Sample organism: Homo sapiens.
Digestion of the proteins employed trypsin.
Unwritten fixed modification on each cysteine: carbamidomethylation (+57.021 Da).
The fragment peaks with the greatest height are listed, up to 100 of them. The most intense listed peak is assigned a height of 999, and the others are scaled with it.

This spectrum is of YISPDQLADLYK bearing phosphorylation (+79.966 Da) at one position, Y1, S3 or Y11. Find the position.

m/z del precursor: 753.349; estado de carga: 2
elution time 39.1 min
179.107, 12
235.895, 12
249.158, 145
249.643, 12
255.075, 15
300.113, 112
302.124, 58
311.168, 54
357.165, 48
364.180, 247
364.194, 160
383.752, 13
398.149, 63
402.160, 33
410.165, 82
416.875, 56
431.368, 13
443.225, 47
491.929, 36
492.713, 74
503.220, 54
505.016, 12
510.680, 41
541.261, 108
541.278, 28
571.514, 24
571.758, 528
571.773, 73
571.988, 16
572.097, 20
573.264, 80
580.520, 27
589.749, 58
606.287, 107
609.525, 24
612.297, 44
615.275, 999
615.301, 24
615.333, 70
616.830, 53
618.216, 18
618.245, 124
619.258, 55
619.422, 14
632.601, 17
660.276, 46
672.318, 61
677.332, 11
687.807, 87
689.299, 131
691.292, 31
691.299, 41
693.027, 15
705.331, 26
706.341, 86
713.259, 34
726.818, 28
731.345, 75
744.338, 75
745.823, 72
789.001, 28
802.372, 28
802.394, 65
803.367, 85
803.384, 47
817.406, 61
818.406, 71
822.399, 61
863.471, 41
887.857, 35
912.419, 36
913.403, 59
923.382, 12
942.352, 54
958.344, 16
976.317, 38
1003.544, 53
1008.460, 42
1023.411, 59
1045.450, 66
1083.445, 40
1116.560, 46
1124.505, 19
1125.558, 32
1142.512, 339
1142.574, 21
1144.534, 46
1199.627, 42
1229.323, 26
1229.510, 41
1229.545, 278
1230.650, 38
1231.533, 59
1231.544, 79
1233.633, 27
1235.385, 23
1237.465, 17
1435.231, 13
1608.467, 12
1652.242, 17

Placement on Y11 fits b3 at 364.180, y9^2 at 571.758 and y9 at 1142.512; placement on S3 does not. With the modification on Y11 there is a fit to y9^2 at 571.758, y10^2 at 615.275 and y9 at 1142.512; with it on Y1 there is not. The peptide is YISPDQLADLY[Phospho]K, with the modification on Y11.

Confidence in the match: 0.99
Fragment ions: a2 = 249.158 | b3 = 364.180 | b4-H2O = 443.225 | y3 = 503.220 | y9^2 = 571.758 | y10^2 = 615.275 | y4 = 618.245 | y5 = 689.299 | precursor-H2O^2 = 744.338 | y6 = 802.372 | b7 = 817.406 | y7-H2O = 912.419 | y7-NH3 = 913.403 | y8 = 1045.450 | b10 = 1116.560 | y9-H2O = 1124.505 | y9 = 1142.512 | y10 = 1229.545